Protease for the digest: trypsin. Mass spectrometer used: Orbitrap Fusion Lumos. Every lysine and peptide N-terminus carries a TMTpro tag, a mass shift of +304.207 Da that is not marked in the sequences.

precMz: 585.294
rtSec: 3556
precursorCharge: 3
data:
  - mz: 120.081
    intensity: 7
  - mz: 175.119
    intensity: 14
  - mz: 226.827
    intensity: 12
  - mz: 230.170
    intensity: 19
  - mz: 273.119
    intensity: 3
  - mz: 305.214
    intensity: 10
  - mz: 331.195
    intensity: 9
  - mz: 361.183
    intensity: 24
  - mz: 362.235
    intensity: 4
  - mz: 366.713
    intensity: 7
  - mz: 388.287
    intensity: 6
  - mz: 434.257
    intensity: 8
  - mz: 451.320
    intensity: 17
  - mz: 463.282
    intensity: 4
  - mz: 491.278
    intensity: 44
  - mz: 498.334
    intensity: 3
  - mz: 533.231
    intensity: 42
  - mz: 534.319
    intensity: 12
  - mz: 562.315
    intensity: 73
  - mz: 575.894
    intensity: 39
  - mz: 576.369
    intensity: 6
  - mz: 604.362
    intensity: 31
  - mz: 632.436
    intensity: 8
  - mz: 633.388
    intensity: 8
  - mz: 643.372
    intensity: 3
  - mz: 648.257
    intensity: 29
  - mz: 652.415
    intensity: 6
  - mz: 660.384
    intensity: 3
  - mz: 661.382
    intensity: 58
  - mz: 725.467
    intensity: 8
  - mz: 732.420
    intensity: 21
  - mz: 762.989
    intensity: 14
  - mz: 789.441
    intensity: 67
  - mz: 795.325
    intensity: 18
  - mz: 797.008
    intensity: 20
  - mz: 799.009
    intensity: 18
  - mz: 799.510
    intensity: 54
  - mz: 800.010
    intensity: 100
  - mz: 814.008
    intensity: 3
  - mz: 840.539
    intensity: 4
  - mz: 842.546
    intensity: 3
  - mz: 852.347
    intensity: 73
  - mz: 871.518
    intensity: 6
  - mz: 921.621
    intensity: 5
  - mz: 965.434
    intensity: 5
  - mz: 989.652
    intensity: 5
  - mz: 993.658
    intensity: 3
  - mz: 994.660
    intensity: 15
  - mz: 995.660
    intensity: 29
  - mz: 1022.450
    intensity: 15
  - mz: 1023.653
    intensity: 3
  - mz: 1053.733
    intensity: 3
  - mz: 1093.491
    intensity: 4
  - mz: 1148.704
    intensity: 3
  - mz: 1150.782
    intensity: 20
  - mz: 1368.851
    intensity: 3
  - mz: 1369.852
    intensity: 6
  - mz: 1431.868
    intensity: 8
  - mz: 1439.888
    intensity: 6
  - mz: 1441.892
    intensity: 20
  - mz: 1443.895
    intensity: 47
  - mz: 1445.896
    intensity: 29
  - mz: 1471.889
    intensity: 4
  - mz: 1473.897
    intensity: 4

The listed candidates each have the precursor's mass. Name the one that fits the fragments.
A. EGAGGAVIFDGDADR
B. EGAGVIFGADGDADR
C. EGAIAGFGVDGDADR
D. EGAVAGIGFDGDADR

Best fit: D
The counts of b and y ions that match are 8 for A, 7 for B, 7 for C and 15 for D.

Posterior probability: 0.99
Peak assignments: imm F 120.081, y1 175.119, y2-17 273.119, tag ion 305.214, y3 361.183, b1 434.257, a2 463.282, b2 491.278, y5 533.231, a3 534.319, b3 562.315, a4 633.388, b4-18 643.372, y6 648.257, b4 661.382, b5 732.420, b6 789.441, y7 795.325, y8 852.347, y9 965.434, y10 1022.450, y11 1093.491
Likely co-fragmented peptide: GEIPGLKK (3+, m/z 585.38): y1 451.320, b3 604.362, b6 871.518, y4 1053.733, y5 1150.782